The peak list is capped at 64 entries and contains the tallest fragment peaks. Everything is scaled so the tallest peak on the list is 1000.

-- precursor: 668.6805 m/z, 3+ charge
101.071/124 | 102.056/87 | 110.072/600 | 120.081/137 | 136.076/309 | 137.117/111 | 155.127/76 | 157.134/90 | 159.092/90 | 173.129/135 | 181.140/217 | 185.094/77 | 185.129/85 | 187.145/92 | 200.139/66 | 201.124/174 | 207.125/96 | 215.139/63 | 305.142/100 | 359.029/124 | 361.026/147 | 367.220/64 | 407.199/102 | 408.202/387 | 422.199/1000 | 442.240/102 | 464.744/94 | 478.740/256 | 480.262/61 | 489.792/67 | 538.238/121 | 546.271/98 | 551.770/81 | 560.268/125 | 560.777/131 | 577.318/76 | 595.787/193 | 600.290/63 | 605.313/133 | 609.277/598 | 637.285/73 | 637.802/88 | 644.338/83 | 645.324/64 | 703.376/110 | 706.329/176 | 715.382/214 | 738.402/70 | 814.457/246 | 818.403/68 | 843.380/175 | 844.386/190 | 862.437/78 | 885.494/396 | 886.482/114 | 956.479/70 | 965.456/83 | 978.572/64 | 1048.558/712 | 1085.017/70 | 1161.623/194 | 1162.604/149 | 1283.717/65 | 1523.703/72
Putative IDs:
#1 R[Label:13C(6)]EDMAPHIYAVAQTAYR[Label:13C(6)] [99%]
Modified residues: a heavy SILAC label on R1 and a heavy SILAC label on R17
Molecular formula: C75[13C]12H134N26O26S
Calculated mass: 2003.0086 Da
Precursor error: +5.5 ppm
Bond coverage: 11 of 16
Neutral mass: 2003.020 Da
Residues the ladder does not order: R1-D3, Q13-Y16
Ions assigned:
181.140,y1
644.338,y5
715.382,y6
814.457,y7
885.494,y8
1048.558,y9
1161.623,y10
407.199,b3
538.238,b4
609.277,b5
305.142,b5 2+
706.329,b6
843.380,b7
422.199,b7 2+
956.479,b8
478.740,b8 2+
560.268,b9 2+
595.787,b10 2+
645.324,b11 2+
101.071,imm. Q
102.056,imm. E
110.072,imm. H
136.076,imm. Y

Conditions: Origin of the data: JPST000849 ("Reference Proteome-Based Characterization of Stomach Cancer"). Species: Homo sapiens. Experimental condition: strain: SNU-16; material: cells; health: stomach cancer; fraction: fraction 6. Proteolysis: trypsin. Fragmentation was carried out by HCD, with Q Exactive as the instrument.